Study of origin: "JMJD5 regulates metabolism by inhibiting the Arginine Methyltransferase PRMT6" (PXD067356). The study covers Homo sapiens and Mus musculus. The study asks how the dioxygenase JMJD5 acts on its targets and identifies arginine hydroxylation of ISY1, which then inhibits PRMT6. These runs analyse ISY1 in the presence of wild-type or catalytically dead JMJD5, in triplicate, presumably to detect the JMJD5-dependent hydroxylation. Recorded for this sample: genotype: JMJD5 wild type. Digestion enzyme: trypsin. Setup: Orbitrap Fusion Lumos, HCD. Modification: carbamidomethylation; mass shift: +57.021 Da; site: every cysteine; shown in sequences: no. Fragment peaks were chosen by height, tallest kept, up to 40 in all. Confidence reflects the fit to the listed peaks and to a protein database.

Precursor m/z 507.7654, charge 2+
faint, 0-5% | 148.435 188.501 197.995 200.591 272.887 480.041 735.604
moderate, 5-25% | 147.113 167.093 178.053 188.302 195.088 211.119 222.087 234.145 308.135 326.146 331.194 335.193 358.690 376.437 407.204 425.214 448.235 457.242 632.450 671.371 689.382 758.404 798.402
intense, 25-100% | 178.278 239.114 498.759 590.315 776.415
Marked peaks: 776.415: y8; 239.114: b2; 590.315: y6; 498.759: parent-H2O++; 326.146: b3; 689.382: y7; 457.242: y9++; 407.204: b4-H2O; 308.135: b3-H2O; 147.113: y1; 335.193: y3; 234.145: y2; 425.214: b4; 211.119: a2; 758.404: y8-H2O; 448.235: y9-H2O++; 671.371: y7-H2O
First choice: THSVPSATSK (confidence 0.99)
Theoretical neutral mass: 1013.5142 Da
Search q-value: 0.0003
Observed mass: 1013.516 Da